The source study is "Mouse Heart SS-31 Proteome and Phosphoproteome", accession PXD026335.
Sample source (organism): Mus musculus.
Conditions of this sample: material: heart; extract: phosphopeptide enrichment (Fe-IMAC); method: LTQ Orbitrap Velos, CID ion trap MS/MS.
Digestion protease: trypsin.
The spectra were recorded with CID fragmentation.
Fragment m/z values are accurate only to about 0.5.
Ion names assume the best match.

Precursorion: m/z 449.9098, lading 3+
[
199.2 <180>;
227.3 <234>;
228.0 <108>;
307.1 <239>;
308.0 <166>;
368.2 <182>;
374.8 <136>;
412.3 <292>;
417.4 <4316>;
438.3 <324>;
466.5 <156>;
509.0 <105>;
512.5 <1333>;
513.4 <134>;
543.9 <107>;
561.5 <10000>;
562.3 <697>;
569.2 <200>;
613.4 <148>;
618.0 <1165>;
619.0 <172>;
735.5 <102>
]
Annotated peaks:
227.3 → b2
412.3 → b4
512.5 → y9-H3PO4^2+
561.5 → y9^2+
569.2 → y10-H3PO4^2+
613.4 → y5
618.0 → y10^2+
Peptide matches: {"LLGQRS(ph)PVLER": 0.99}
Monoisotopic mass: 1346.7072 Da | Precursor mass error: +0.3 ppm | Backbone bonds with an ion: 4 of 10 | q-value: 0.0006 | Species: Mus musculus | Observed mass: 1346.708 Da